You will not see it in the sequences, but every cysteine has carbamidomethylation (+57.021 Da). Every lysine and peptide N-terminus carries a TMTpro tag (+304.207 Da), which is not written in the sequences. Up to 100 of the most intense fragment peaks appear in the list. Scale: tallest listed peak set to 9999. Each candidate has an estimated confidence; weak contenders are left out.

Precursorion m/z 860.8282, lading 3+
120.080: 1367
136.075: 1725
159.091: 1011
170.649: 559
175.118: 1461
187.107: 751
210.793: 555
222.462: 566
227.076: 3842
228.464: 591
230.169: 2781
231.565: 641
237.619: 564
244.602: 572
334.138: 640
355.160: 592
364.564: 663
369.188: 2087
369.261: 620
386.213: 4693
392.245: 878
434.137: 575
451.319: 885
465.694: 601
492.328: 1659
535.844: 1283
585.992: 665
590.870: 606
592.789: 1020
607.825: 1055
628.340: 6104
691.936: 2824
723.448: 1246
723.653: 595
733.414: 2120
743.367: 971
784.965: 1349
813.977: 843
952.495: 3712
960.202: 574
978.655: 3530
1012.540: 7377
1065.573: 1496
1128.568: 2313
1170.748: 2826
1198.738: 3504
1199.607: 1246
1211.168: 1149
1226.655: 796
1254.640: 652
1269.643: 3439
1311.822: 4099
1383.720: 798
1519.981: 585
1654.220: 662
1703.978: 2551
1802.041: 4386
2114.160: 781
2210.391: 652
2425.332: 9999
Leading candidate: KVFSQLAADGLVDLEPNR (very strong, 99%)
Monoisotopic mass: 2579.4568 Da
Error: +2.3 ppm
Matched intensity: 43%
Cleavages seen: 11 of 17
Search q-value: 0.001
Precursor neutral mass: 2579.463 Da
Fragment annotation: 175.118 = y_1 +R, 386.213 = y_3 +PN, 628.340 = y_5 +LE, 743.367 = y_6 +D, 1012.540 = y_9 +GLV, 1269.643 = y_12 +AAD, 369.261 = b_1^2 +K, 492.328 = b_3^2 +VF, 535.844 = b_4^2 +S, 1198.738 = b_5 +Q, 1311.822 = b_6 +L, 691.936 = b_7^2 +A, 784.965 = b_9^2 +AD, 369.188 = y_3-NH3, 590.870 = b_5-H2O^2, 1170.748 = a_5, 120.080 = immonium F

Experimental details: Cleaved with trypsin. Recorded on Orbitrap Exploris 480. Processing: isotope clusters collapsed and converted to charge 1; other peaks left as measured.